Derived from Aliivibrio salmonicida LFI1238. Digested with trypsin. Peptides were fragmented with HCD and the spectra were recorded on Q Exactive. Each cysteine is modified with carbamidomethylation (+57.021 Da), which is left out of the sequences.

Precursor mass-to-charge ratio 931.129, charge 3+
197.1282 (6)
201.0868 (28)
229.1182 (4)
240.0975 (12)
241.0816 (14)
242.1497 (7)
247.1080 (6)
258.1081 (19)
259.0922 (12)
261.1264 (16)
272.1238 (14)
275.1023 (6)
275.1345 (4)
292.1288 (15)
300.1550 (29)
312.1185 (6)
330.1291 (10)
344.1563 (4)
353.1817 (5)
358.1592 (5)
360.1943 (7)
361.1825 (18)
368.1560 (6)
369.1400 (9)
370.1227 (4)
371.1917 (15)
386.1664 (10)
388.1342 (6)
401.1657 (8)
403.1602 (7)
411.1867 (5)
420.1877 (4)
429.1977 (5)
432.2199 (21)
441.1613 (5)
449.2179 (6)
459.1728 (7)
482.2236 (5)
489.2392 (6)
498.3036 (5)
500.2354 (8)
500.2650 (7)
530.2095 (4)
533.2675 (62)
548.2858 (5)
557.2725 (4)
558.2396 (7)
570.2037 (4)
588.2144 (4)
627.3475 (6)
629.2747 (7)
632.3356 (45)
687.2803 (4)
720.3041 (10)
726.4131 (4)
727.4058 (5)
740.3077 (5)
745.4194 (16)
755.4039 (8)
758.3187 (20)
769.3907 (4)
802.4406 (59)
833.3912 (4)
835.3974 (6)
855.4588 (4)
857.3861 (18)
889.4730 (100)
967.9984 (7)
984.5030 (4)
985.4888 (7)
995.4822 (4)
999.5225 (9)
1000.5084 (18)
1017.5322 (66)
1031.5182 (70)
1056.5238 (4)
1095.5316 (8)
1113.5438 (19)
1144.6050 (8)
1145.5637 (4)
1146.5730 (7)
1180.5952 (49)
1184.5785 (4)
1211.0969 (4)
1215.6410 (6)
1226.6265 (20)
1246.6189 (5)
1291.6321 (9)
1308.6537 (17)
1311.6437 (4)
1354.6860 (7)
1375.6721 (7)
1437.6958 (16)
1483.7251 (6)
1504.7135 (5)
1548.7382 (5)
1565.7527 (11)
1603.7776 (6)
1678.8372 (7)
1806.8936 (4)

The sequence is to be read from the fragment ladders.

Precursor: m/z 931.129; charge: 3+; neutral mass: 2790.365 Da.

y series, C-terminal residue first, counted from water plus a proton (19.018):
y 361.1825: +342.1647 = a gap that could be R + W
y 432.2199: +71.0374 = A
y 533.2675: +101.0476 = T
y 632.3356: +99.0681 = V
y 745.4194: +113.0838 = L/I
y 802.4406: +57.0212 = G
y 889.4730: +87.0324 = S
y 1017.5322: +128.0592 = Q
y 1180.5952: +163.0630 = Y
y 1308.6537: +128.0585 = Q
y 1437.6958: +129.0421 = E
y 1565.7527: +128.0569 = Q
y 1678.8372: +113.0845 = L/I
y 1806.8936: +128.0564 = Q
Between the last y ion and the whole peptide (MH+): 984.48 = residues not identified by this step

Take a proton (1.007) as the start and read the b series from the N-terminus:
b 300.1550: +299.1477 = a gap that could be L/I + W
b 371.1917: +71.0367 = A
b 500.2354: +129.0437 = E
b 629.2747: +129.0393 = E
b 758.3187: +129.0440 = E
b 857.3861: +99.0674 = V
b 985.4888: +128.1027 = K
b 1113.5438: +128.0550 = Q
b 1226.6265: +113.0827 = L/I
b 1354.6860: +128.0595 = Q
b 1483.7251: +129.0391 = E

From these steps alone: {299.1477}AEEEVKQLQEQYQSGLVTA{342.1647}. L is written for L/I.

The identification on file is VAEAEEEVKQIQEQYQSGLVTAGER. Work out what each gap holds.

299.1477 Da is VAE, whose residues add up to 299.148.
342.1647 Da is GER, whose residues add up to 342.165.
Calculated mass 2790.367 Da; observed 2790.365 Da.

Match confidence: high, 99%
Peak labels:
361.1825 y3
432.2199 y4
533.2675 y5
632.3356 y6
745.4194 y7
802.4406 y8
889.4730 y9
1017.5322 y10
1180.5952 y11
1308.6537 y12
1437.6958 y13
1565.7527 y14
1678.8372 y15
1806.8936 y16
967.9984 y17(2+)
1146.5730 y20(2+)
1211.0969 y21(2+)
1246.6189 y22(2+)
300.1550 b3
371.1917 b4
500.2354 b5
629.2747 b6
758.3187 b7
857.3861 b8
985.4888 b9
1113.5438 b10
557.2725 b10(2+)
1226.6265 b11
1354.6860 b12
1483.7251 b13
344.1563 y3-NH3
727.4058 y7-H2O
999.5225 y10-H2O
1000.5084 y10-NH3
500.2650 y10-H2O(2+)
1291.6321 y12-NH3
1548.7382 y14-NH3
353.1817 b4-H2O
482.2236 b5-H2O
740.3077 b7-H2O
1095.5316 b10-H2O
201.0868 internal AE
229.1182 internal EV
240.0975 internal QE-H2O
241.0816 internal EE-H2O
242.1497 internal QI
258.1081 internal QE
259.0922 internal EE
272.1238 internal AEA
292.1288 internal QY
312.1185 internal EAE-H2O
330.1291 internal EAE
358.1592 internal EEV
368.1560 internal QEQ-H2O
370.1227 internal EEE-H2O
386.1664 internal QEQ
388.1342 internal EEE
401.1657 internal AEAE
420.1877 internal QYQ
459.1728 internal EAEE
498.3036 internal KQIQ